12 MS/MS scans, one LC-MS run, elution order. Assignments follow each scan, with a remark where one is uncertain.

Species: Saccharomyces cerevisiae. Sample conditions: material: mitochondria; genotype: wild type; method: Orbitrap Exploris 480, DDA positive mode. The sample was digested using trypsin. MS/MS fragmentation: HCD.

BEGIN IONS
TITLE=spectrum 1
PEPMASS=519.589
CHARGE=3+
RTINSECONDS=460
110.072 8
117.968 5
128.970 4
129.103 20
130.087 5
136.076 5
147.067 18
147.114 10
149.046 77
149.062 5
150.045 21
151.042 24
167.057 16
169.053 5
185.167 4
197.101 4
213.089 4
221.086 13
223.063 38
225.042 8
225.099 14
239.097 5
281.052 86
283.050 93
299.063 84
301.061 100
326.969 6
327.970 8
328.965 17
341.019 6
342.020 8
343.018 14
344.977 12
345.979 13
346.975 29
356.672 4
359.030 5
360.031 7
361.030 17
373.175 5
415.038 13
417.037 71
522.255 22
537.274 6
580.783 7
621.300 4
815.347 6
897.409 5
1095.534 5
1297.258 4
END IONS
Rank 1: unknown

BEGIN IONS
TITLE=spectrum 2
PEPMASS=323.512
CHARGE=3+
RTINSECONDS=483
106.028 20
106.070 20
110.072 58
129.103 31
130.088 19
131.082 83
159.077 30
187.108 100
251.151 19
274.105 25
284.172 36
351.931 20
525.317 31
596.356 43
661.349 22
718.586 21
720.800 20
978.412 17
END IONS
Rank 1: SADVAAGLHK [95%]
Modified residues: none | Intensity explained: 61% | Species: Saccharomyces cerevisiae
Fragment assignments: {"110.072": "imm H", "129.103": "y(1)-H2O", "130.088": "y(1)-NH3", "131.082": "a(2)", "159.077": "b(2)", "251.151": "internal-LH", "274.105": "b(3)", "284.172": "y(2)", "525.317": "y(5)", "596.356": "y(6)"}

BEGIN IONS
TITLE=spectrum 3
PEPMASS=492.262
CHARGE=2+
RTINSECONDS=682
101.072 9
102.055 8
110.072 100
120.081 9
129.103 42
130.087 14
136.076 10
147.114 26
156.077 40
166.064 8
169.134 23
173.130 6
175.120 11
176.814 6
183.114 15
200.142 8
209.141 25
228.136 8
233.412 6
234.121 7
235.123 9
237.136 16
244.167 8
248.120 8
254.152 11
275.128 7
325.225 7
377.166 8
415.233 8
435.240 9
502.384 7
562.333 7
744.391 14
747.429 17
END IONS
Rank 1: unassigned

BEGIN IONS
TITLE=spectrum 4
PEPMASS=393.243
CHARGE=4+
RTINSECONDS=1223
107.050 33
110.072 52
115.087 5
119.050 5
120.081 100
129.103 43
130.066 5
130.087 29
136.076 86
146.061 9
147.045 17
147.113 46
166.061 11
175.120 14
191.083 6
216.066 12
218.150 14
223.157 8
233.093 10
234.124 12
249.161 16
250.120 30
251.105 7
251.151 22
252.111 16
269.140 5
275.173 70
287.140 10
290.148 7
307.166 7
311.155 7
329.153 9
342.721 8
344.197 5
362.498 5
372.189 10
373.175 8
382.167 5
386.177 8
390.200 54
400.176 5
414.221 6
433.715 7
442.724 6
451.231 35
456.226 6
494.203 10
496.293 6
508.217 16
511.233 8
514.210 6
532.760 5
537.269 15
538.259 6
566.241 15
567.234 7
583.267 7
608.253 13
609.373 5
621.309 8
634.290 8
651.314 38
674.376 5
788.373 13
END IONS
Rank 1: no peptide assigned

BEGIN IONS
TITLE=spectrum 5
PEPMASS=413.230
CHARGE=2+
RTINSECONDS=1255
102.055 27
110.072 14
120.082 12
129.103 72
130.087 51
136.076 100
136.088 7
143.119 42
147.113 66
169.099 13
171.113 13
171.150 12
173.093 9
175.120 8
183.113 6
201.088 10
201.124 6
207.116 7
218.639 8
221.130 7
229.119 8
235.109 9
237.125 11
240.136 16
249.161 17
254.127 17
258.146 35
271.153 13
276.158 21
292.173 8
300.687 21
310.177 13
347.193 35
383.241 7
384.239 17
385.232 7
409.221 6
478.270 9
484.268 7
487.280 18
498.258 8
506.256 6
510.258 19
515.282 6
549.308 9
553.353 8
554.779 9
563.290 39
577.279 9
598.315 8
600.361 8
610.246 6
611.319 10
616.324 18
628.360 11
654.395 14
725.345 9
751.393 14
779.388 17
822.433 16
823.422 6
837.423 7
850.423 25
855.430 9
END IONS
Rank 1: unassigned

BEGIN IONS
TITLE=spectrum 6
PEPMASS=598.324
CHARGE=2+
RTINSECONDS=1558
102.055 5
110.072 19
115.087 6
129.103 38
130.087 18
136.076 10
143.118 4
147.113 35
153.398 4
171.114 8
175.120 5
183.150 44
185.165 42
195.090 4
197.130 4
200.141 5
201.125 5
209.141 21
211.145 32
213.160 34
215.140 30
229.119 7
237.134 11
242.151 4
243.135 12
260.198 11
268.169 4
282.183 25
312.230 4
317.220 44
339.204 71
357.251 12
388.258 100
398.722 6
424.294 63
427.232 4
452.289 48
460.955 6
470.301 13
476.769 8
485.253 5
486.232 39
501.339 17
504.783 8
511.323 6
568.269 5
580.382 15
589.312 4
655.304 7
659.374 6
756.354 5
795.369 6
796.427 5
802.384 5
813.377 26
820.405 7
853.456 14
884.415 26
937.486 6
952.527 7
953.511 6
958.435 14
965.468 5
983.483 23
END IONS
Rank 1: unknown

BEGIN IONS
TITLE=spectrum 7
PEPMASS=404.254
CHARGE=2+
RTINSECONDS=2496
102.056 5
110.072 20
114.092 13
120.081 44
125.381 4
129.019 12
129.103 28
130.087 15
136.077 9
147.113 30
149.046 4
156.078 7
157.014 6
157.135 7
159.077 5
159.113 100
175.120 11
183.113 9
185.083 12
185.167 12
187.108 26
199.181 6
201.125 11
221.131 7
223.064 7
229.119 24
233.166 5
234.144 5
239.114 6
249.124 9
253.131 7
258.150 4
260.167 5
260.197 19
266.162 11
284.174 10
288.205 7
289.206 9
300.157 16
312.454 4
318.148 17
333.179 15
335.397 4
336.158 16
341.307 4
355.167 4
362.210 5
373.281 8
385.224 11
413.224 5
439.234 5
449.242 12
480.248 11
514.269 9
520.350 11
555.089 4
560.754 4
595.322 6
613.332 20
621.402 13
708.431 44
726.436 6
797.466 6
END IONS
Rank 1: VSTFLLK [95%]
Modified residues: none | Intensity explained: 49% | Species: Saccharomyces cerevisiae
Fragment assignments: {"120.081": "imm F", "129.103": "y(1)-H2O", "130.087": "y(1)-NH3", "147.113": "y(1)", "159.113": "a(2)", "187.108": "b(2)", "260.197": "y(2)", "318.148": "internal-STF-H2O", "336.158": "internal-STF", "362.210": "internal-TFL", "373.281": "y(3)", "449.242": "internal-STFL", "520.350": "y(4)", "621.402": "y(5)", "708.431": "y(6)"}

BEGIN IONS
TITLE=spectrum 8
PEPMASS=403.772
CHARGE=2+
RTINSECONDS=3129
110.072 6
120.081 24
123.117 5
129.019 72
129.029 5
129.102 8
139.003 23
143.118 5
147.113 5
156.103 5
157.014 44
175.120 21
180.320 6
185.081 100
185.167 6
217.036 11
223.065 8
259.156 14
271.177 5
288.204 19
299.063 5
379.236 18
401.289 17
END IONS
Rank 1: no confident match

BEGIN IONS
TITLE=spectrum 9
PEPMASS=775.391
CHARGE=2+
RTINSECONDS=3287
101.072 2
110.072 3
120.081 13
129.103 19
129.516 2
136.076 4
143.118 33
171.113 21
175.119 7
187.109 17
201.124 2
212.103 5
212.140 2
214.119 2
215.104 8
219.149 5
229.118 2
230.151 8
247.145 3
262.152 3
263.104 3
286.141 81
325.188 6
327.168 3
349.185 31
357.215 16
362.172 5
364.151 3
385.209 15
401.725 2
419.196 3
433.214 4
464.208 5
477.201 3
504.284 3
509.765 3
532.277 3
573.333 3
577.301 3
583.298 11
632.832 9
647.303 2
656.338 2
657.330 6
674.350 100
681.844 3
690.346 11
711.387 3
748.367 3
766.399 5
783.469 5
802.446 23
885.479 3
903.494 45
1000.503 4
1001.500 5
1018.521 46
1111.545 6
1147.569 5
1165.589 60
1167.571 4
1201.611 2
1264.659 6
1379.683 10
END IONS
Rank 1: no confident match

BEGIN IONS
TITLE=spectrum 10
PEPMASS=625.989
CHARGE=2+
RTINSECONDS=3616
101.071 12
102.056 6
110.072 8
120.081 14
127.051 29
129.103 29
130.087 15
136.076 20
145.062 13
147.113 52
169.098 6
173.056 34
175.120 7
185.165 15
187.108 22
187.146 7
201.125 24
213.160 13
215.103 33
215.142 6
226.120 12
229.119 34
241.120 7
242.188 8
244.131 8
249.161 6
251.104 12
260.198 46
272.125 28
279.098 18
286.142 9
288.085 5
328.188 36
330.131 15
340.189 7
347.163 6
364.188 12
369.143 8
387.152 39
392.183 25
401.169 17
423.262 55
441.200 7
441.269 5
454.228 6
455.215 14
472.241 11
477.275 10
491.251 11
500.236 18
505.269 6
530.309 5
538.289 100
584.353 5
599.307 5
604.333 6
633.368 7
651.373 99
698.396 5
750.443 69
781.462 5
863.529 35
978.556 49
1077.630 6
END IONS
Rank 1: unknown

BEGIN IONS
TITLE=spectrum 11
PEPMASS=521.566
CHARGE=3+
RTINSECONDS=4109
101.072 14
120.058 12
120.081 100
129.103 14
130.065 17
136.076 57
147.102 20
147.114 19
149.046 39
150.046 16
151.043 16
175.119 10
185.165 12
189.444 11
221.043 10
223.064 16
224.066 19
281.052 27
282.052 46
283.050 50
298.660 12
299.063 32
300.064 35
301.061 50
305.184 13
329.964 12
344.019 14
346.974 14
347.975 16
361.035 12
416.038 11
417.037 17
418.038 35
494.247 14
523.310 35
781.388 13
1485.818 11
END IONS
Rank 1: unknown

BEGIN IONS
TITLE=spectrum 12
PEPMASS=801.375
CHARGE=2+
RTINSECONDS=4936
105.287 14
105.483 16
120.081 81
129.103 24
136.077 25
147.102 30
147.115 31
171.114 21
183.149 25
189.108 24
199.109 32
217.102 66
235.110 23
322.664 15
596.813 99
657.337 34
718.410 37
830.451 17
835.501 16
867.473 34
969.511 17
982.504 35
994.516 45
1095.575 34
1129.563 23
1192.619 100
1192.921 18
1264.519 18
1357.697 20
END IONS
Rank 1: none found